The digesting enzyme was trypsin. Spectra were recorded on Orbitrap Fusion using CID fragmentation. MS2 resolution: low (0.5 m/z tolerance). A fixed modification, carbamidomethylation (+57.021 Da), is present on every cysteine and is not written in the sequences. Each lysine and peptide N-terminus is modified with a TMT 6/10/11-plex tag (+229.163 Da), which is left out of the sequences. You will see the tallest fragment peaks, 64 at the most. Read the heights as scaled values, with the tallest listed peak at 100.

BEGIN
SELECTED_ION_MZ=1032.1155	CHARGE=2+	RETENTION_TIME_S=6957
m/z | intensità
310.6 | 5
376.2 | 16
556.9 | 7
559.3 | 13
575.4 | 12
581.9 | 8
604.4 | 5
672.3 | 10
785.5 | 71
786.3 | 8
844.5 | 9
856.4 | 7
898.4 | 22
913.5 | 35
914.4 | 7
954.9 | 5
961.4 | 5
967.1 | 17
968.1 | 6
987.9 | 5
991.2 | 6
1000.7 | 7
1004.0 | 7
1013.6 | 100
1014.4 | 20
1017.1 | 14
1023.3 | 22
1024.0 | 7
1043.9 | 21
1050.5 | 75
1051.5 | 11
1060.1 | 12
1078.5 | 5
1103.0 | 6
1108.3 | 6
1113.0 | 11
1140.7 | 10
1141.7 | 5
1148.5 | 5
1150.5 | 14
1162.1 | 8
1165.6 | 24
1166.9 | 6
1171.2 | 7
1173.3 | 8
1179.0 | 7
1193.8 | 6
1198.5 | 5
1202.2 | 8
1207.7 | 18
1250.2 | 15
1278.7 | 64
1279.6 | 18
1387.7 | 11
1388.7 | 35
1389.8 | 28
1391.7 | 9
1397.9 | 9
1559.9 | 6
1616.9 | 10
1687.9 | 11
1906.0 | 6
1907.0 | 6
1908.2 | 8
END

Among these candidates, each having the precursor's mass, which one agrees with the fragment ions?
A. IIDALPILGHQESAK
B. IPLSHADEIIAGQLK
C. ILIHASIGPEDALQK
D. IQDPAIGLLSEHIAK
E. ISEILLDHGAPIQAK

Answer: E, ISEILLDHGAPIQAK. The counts of b and y ions that match are 5 for A, 4 for B, 4 for C, 6 for D and 19 for E.

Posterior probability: 0.99
Ions assigned:
y1	376.2
b3	559.3
y3	575.4
b9 2+	604.4
b4	672.3
y5 or b5	785.5
b14 2+	844.5
y6	856.4
b6	898.4
y7	913.5
y7 isotope	914.4
b7	1013.6
b7 isotope	1014.4
parent-H2O 2+	1023.3
y8	1050.5
y8 isotope	1051.5
y9-NH3	1148.5
b8	1150.5
y9	1165.6
b9	1207.7
y10	1278.7
y10 isotope	1279.6
y11	1391.7
b13	1616.9
b14	1687.9